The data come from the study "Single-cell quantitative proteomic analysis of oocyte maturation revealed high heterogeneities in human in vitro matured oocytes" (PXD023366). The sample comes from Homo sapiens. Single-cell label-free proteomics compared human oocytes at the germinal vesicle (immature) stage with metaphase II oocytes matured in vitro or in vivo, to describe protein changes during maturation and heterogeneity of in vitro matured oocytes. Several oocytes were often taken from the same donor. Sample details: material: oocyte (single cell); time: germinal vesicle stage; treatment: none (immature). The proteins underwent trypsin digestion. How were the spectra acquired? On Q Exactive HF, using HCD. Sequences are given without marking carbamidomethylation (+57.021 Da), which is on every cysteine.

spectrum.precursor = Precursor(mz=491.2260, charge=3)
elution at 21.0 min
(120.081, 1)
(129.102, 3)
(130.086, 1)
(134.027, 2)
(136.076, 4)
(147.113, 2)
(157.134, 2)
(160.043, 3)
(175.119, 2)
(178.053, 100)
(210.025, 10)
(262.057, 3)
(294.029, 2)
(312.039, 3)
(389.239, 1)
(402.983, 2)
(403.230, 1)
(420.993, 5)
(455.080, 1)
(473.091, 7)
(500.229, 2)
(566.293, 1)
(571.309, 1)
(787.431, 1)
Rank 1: RDPMYNEYLDR (fairly confident, 90%)
Chemical formula: C63H94N18O21S
Precursor mass error: +0.0 ppm
Share of listed intensity explained: 7%
Backbone bonds with an ion: 4 of 10
Protein: Golgi to ER traffic protein 4 homolog (GET4, Q7L5D6)
Protein positions: 268-278
Fragment annotation: 136.076 [Y immonium], 175.119 [y1], 403.230 [y3], 500.229 [b4], 566.293 [y4]